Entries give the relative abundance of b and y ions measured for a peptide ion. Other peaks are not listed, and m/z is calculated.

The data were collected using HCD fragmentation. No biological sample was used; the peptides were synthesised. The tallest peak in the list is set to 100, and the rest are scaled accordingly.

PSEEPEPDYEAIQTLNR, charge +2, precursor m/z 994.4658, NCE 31
(175.119,18) y1
(185.092,44) b2
(289.162,10) y2
(314.135,42) b3
(402.246,6) y3
(443.177,100) b4
(503.294,22) y4
(540.230,6) b5
(554.293,2) y9^2
(631.352,8) y5
(660.333,33) y11^2
(669.273,19) b6
(744.436,19) y6
(766.325,5) b7
(773.381,6) y13^2
(815.473,11) y7
(881.352,8) b8
(902.423,8) y15^2
(944.516,10) y8
(945.939,3) y16^2
(1044.416,1) b9
(1107.579,27) y9
(1244.495,3) b11
(1319.659,84) y11
(1448.702,7) y12
(1545.754,76) y13
(1674.797,7) y14

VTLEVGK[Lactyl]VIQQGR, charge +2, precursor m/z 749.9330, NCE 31
(175.119,10) y1
(201.123,23) b2
(232.140,11) y2
(314.207,7) b3
(360.199,17) y3
(443.250,34) b4
(450.767,1) y7^2
(479.277,2) y8^2
(488.258,27) y4
(528.812,3) y9^2
(542.318,5) b5
(599.340,6) b6
(601.342,34) y5
(649.875,1) y11^2
(700.399,35) y12^2
(700.410,35) y6
(799.456,4) b7
(898.524,2) b8
(900.526,15) y7
(957.548,100) y8
(1056.616,41) y9
(1139.667,1) b10
(1185.659,26) y10
(1298.743,10) y11
(1399.790,1) y12

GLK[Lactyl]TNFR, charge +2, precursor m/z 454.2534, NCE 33
(171.113,11) b2
(175.119,20) y1
(322.187,8) y2
(369.201,9) y5^2
(371.229,9) b3
(425.743,1) y6^2
(436.230,21) y3
(537.278,100) y4
(737.394,93) y5

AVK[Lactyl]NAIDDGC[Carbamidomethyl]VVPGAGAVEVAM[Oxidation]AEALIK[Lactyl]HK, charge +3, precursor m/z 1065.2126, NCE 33
(147.113,9) y1
(171.113,10) b2
(243.140,4) b4^2
(284.172,22) y2
(371.229,42) b3
(484.288,39) y3
(485.272,11) b4
(556.309,53) b5
(597.372,13) y4
(600.326,5) y10^2
(669.393,13) b6
(710.456,16) y5
(763.916,5) y13^2
(781.493,20) y6
(910.536,15) y7
(940.501,100) y18^2
(956.468,6) b9
(981.573,24) y8
(990.035,18) y19^2
(1128.608,14) y9
(1199.645,29) y10
(1298.714,18) y11
(1427.756,21) y12
(1526.825,9) y13
(1597.862,6) y14
(1654.883,8) y15
(1879.995,47) y18

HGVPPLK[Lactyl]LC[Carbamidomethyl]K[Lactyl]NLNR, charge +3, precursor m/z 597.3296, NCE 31
(175.119,100) y1
(195.088,13) b2
(196.108,16) b4^2
(244.634,13) b5^2
(289.162,22) y2
(294.156,36) b3
(301.176,4) b6^2
(358.706,2) y5^2
(391.209,22) b4
(401.235,29) b7^2
(402.246,17) y3
(457.777,3) b8^2
(516.289,50) y4
(601.346,34) b6
(694.871,1) b11^2
(716.405,44) y5
(801.462,34) b7
(826.961,1) y13^2
(876.436,1) y6
(914.546,16) b8
(1074.576,1) b9

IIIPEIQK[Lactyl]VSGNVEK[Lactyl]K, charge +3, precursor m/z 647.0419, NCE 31
(147.113,29) y1
(227.175,100) b2
(288.174,10) y4^2
(340.259,13) b3
(347.229,33) y2
(437.312,1) b4
(476.271,27) y3
(504.310,4) b8^2
(566.355,7) b5
(566.814,1) y9^2
(575.340,8) y4
(679.439,4) b6
(689.383,12) y5
(732.427,3) b13^2
(746.404,21) y6
(800.433,34) y13^2
(807.497,8) b7
(833.436,90) y7
(856.975,13) y14^2
(913.517,2) y15^2
(932.505,30) y8
(1007.614,4) b8
(1106.682,1) b9
(1132.621,9) y9
(1260.679,5) y10
(1364.778,1) b12
(1373.763,1) y11
(1502.806,1) y12
(1599.859,1) y13

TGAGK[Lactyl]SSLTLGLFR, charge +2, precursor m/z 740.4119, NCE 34
(159.076,8) b2
(175.119,100) y1
(230.114,5) b3
(287.135,12) b4
(322.187,3) y2
(435.271,1) y3
(438.227,2) b9^2
(487.251,8) b5
(492.293,5) y4
(605.377,3) y5
(706.425,8) y6
(819.509,4) y7
(906.541,11) y8
(993.573,27) y9
(1193.689,4) y10
(1250.710,8) y11

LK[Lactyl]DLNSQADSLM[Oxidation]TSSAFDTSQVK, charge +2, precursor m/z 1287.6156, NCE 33
(147.113,6) y1
(246.181,15) y2
(314.207,71) b2
(374.240,10) y3
(429.234,100) b3
(461.272,25) y4
(542.318,18) b4
(562.320,44) y5
(677.346,32) y6
(743.393,12) b6
(824.415,27) y7
(982.484,37) y9
(1057.516,13) b9
(1069.516,32) y10
(1170.564,37) y11
(1317.599,14) y12
(1517.715,11) y14
(1703.779,11) y16